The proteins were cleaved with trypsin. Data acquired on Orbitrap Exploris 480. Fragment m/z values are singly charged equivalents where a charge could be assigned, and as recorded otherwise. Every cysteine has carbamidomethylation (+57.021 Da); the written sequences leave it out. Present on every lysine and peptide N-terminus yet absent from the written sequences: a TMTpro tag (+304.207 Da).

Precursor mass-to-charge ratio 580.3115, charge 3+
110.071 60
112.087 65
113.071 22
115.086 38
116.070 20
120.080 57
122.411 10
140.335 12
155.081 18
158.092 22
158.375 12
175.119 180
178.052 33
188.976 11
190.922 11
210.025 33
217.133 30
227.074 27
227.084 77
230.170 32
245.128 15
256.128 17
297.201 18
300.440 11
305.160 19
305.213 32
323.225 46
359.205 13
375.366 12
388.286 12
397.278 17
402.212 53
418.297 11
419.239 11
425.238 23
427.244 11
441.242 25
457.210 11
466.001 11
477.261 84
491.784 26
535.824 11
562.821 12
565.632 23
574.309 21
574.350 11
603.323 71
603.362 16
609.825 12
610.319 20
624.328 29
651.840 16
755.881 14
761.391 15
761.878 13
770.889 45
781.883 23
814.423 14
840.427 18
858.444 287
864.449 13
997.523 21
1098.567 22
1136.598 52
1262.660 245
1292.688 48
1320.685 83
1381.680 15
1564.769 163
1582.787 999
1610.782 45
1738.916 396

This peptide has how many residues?
The peptide is 13 residues long.

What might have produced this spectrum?
GDFTRPGTPSPFR
P(correct): 0.99
Alternatives: none in contention

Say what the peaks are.
112.09 (imm R-NH3), 120.08 (imm F), 158.09 (y1-NH3), 175.12 (y1), 245.13 (y4-NH3++), 256.13 (internal-PGT), 305.16 (y2-NH3), 305.21 (whole tag), 402.21 (y3-NH3), 419.24 (y3), 441.24 (b5++), 477.26 (b2), 574.31 (p-H2O+++), 603.32 (y5), 624.33 (b3), 651.84 (b10-H2O++), 761.39 (y7), 840.43 (y8-H2O), 858.44 (y8), 864.45 (b5-NH3), 997.52 (y9-NH3), 1098.57 (y10-NH3), 1136.60 (b8), 1262.66 (y11), 1292.69 (a10), 1320.69 (b10), 1738.92 (p)

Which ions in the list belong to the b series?
b2, b3, b5, b8 and b10.

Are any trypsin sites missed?
No missed cleavages.

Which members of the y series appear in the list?
y1, y3, y5, y7, y8 and y11.